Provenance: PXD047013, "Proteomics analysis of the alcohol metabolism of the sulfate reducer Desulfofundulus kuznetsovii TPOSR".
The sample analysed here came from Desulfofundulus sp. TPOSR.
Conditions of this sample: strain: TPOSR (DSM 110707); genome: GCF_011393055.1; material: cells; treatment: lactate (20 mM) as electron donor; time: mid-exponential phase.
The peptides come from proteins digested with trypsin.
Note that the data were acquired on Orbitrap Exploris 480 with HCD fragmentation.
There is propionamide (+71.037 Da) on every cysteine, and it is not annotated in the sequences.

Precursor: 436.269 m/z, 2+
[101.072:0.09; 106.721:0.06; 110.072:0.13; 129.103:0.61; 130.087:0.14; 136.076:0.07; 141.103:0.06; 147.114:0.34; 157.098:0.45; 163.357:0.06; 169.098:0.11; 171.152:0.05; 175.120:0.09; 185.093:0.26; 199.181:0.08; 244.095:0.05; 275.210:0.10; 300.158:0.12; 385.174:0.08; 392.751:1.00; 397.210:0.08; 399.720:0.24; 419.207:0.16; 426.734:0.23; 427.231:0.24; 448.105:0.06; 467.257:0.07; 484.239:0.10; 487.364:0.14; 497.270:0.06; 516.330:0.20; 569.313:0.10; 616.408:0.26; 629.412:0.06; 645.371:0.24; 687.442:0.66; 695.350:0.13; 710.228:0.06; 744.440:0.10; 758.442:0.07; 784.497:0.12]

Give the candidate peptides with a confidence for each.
{"SPAEVIKK": "99%"}

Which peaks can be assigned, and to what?
* 129.103 = y(1)-H2O
* 130.087 = y(1)-NH3
* 141.103 = internal PA-CO
* 147.114 = y(1)
* 157.098 = a(2)
* 169.098 = internal PA
* 185.093 = b(2)
* 275.210 = y(2)
* 300.158 = internal AEV
* 385.174 = b(4)
* 392.751 = y(7) 2+
* 397.210 = internal PAEV
* 484.239 = b(5)
* 487.364 = y(4)
* 616.408 = y(5)
* 687.442 = y(6)
* 784.497 = y(7)

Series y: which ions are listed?
y1, y2, y4, y5, y6 and y7.

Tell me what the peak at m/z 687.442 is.
You are looking at y(6) at m/z 687.442, which corresponds to the last 6 residues (AEVIKK), charge 1+.

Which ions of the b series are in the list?
b2, b4 and b5.